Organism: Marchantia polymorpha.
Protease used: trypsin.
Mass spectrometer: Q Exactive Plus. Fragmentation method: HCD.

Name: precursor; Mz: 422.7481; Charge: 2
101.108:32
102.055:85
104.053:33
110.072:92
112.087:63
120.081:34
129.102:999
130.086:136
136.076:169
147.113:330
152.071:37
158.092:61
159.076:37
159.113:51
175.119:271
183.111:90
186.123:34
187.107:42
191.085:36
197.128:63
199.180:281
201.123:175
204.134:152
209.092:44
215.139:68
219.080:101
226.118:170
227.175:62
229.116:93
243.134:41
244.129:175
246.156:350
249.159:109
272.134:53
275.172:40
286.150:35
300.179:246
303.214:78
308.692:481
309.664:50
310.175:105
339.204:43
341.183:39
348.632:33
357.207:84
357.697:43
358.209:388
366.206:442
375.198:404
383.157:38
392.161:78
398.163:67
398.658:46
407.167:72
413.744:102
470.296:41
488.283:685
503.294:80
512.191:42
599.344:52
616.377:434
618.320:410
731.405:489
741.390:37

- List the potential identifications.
  LDKLEAR, probability 99%

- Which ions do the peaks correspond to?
  101.108	K immonium
102.055	E immonium
112.087	R-NH3 immonium
158.092	y1-NH3
175.119	y1
201.123	a2
215.139	internal LE-CO
229.116	b2
243.134	internal LE
244.129	internal DK
246.156	y2
308.692	y5²⁺
339.204	b3-H2O
357.697	y6-NH3²⁺
366.206	y6²⁺
375.198	y3
413.744	parent-H2O²⁺
470.296	b4
488.283	y4
599.344	b5
616.377	y5
731.405	y6

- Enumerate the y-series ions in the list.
  y1, y2, y3, y4, y5 and y6.

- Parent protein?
  asparagine--tRNA ligase (AXG93_4530s1270, A0A176VWA0), residues 570 to 576 (shared; other genes: 1).

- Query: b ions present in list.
  b2, b4 and b5.